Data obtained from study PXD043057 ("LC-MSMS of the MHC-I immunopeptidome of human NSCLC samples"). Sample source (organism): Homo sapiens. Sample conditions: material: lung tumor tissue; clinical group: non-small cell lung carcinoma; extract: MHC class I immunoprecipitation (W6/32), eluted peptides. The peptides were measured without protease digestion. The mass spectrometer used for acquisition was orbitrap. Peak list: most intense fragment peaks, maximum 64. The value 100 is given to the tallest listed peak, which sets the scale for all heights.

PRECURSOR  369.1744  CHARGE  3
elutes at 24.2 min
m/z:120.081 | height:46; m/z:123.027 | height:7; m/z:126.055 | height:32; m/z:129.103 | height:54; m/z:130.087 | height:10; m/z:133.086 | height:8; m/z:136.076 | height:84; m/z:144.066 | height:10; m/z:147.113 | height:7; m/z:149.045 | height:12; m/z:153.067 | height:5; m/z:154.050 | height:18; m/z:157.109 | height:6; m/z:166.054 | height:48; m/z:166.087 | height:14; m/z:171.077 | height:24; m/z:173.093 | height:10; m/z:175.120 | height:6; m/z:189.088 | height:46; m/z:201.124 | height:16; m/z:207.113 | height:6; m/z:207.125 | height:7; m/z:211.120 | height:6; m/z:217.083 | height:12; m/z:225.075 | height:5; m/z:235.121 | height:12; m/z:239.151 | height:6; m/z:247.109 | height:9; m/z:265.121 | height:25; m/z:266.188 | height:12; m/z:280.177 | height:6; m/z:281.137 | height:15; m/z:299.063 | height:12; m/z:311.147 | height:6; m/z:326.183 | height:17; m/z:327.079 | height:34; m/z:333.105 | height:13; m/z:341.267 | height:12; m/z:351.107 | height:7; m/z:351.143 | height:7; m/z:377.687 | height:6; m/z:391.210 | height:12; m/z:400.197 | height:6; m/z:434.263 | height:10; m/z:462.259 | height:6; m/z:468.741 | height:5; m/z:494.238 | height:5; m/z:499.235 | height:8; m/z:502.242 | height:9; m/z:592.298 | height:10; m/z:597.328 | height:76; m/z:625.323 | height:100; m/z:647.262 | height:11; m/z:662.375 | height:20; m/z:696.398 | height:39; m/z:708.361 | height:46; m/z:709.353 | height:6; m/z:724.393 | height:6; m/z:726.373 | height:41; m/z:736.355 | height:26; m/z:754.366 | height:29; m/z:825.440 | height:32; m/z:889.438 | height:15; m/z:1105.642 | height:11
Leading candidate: SEYARPHVM(+15.99), probability 99%
Modifications: oxidation on M9
Elemental formula: C47H72N14O15S
Observed mass: 1104.501 Da
Order not shown by the fragments: S1-E2, A4-R5, P6-H7
Identified fragments:
- Y immonium, 136.076
- y1+, 166.054
- a2+, 189.088
- y2-CH4SO+, 201.124
- b2+, 217.083
- y2+, 265.121
- internal-YAR, 391.210
- internal-ARPH, 462.259
- y4+, 499.235
- y6-CH4SO+, 662.375
- y6-NH3+, 709.353
- y6+, 726.373
- y7-CH4SO+, 825.440
- y7+, 889.438